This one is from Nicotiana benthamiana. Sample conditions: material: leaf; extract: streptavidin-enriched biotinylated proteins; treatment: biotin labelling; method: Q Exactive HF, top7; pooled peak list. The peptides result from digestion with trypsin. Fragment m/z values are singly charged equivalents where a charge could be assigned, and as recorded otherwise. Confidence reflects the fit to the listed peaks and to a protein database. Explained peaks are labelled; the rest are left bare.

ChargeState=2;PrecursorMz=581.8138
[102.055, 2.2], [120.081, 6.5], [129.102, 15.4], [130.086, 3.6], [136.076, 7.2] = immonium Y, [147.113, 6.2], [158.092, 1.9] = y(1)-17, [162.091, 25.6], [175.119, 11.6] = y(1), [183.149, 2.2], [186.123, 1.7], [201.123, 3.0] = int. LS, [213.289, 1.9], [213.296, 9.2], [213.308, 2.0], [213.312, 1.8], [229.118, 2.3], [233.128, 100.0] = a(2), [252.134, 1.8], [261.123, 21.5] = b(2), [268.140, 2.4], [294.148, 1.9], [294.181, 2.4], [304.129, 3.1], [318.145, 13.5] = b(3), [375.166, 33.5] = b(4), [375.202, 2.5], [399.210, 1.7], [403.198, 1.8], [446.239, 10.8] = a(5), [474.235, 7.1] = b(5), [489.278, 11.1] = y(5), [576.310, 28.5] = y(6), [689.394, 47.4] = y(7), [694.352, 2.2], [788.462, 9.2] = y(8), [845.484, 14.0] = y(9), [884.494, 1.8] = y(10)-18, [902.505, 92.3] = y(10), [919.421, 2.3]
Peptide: PYGGVLSGSAVR (85%) / (+26.02)-AYGGVLSGSAVR (5%)
More than one sequence is compatible with the scan.
Precursor error: -1.0 ppm
Intensity explained: 80%
Measured neutral mass: 1161.613 Da
Residues the ladder does not order: P1-Y2, G8-V11